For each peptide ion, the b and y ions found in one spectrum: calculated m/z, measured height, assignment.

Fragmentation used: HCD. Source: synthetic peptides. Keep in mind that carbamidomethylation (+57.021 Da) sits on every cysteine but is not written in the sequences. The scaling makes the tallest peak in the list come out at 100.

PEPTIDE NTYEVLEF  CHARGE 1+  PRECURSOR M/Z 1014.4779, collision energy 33
1) 216.0979 51 <b2>
2) 295.1288 10 <y2>
3) 379.1612 34 <b3>
4) 508.2038 100 <b4>
5) 607.2722 28 <b5>

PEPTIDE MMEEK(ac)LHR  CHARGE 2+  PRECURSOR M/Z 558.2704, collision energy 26
1) 175.1190 24 <y1>
2) 263.0883 29 <b2>
3) 312.1779 27 <y2>
4) 362.7086 3 <y5^2>
5) 392.1308 12 <b3>
6) 425.2619 18 <y3>
7) 427.2299 29 <y6^2>
8) 492.7502 59 <y7^2>
9) 521.1735 4 <b4>
10) 595.3674 23 <y4>
11) 691.2789 5 <b5>
12) 724.4100 35 <y5>
13) 804.3630 5 <b6>
14) 853.4526 100 <y6>
15) 941.4219 10 <b7>
16) 984.4931 30 <y7>

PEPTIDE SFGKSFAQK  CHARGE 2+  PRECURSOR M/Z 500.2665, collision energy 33
1) 147.1128 35 <y1>
2) 235.1077 26 <b2>
3) 275.1714 7 <y2>
4) 292.1292 5 <b3>
5) 346.2085 13 <y3>
6) 354.7056 4 <y6^2>
7) 383.2163 22 <y7^2>
8) 420.2242 7 <b4>
9) 456.7505 28 <y8^2>
10) 493.2769 9 <y4>
11) 507.2562 4 <b5>
12) 580.3090 44 <y5>
13) 654.3246 4 <b6>
14) 708.4039 12 <y6>
15) 725.3617 11 <b7>
16) 765.4254 100 <y7>
17) 853.4203 6 <b8>
18) 912.4938 3 <y8>

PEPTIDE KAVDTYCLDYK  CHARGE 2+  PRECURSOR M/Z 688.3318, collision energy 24
1) 147.1128 16 <y1>
2) 200.1394 13 <b2>
3) 299.2078 14 <b3>
4) 310.1761 100 <y2>
5) 414.2347 21 <b4>
6) 425.2031 8 <y3>
7) 515.2824 5 <b5>
8) 533.7473 2 <b9^2>
9) 538.2871 4 <y4>
10) 678.3457 6 <b6>
11) 698.3178 8 <y5>
12) 838.3763 3 <b7>
13) 861.3811 8 <y6>
14) 951.4604 4 <b8>
15) 962.4288 19 <y7>
16) 1066.4874 54 <b9>
17) 1077.4557 22 <y8>
18) 1176.5242 25 <y9>
19) 1229.5507 8 <b10>
20) 1247.5613 27 <y10>